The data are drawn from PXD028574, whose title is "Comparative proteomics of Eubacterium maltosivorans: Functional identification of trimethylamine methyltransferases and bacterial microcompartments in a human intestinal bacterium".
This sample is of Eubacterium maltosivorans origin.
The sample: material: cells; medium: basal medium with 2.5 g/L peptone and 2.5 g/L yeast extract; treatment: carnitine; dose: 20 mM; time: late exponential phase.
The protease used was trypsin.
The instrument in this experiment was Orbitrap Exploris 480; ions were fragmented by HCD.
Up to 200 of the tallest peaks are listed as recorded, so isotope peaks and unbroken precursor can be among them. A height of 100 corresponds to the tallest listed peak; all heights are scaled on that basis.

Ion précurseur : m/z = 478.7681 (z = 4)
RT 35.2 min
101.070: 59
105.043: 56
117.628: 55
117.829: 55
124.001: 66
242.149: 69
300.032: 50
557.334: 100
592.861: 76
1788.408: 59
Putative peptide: GAILDEEALIDALREKR, probability 60%
Neutral mass: 1911.043 Da
Ions assigned:
ion	m/z
a2	101.070
b3	242.149
y9++	557.334
y10++	592.861